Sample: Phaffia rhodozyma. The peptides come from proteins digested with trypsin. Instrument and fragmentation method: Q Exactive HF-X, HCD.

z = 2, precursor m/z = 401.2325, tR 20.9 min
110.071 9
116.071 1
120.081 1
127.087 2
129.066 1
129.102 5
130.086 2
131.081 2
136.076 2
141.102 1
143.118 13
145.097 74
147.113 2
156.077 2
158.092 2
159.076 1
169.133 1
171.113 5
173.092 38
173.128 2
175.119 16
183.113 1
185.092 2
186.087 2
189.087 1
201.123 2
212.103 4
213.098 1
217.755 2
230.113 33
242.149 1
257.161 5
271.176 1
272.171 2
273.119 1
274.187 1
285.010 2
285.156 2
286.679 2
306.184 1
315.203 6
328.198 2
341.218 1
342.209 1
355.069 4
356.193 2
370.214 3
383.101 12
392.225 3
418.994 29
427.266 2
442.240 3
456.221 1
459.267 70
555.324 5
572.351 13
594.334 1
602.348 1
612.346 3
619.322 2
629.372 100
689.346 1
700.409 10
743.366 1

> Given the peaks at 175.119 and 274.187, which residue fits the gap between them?
The gap comes to 99.068. The residue that fits is valine (V), residue mass 99.068.

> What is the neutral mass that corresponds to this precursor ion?
Applying (m/z − 1.00728) × 2 yields 800.450 Da.

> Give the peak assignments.
- 129.066: int. AG
- 143.118: int. GL-CO
- 145.097: a2
- 158.092: y1-NH3
- 171.113: int. GL
- 173.092: b2
- 175.119: y1
- 186.087: int. GGA
- 212.103: b3-H2O
- 230.113: b3
- 242.149: int. AGL
- 257.161: y2-NH3
- 274.187: y2
- 285.156: int. GLGG
- 286.679: y6++
- 328.198: y3-NH3
- 392.225: prec-H2O++
- 442.240: y5-NH3
- 459.267: y5
- 555.324: y6-NH3
- 572.351: y6
- 612.346: y7-NH3
- 629.372: y7
- 700.409: y8

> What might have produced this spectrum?
TAGLGGAVR
Confidence: confident